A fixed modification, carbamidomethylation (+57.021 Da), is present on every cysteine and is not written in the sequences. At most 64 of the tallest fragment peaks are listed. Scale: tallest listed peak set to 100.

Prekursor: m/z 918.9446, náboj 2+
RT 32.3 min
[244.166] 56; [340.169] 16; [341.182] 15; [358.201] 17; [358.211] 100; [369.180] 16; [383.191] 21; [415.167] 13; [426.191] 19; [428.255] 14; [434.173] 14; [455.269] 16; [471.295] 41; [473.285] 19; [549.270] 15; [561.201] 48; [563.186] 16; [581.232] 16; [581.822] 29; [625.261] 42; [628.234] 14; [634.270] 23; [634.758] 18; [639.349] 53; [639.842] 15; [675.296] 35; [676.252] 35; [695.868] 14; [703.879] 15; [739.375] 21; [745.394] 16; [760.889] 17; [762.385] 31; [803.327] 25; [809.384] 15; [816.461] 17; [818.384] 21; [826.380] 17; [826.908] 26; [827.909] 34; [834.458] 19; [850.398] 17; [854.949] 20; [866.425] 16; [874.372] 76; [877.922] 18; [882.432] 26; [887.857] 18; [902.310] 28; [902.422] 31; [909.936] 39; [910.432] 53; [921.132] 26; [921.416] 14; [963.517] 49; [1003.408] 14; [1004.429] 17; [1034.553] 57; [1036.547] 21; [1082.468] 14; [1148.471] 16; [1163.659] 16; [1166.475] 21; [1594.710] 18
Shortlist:
#1 GQMDENKAEYTVINPK (0.99)
Formula: C78H125N21O28S
Error: +1.2 ppm
Intensity explained: 49%
Bonds covered: 11 of 15
Assigned peaks: y2 = 244.166; y3-17 = 341.182; y3 = 358.211; internal TVIN = 428.255; y4 = 471.295; b5 = 561.201; y10^2 = 581.822; b11-18^2 = 625.261; b11^2 = 634.270; b12-17^2 = 675.296; y13^2 = 760.889; b7 = 803.327; y7-18 = 816.461; y7 = 834.458; b8 = 874.372; p-18^2 = 909.936; p-17^2 = 910.432; y8 = 963.517; b9 = 1003.408; y9 = 1034.553; b10-18 = 1148.471; b10 = 1166.475

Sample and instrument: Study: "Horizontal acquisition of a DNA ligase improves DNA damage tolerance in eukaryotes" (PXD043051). The biological material was derived from Adineta vaga. Sample details: material: whole animal soluble protein extract. Protease for the digest: trypsin. The instrument was timsTOF Pro.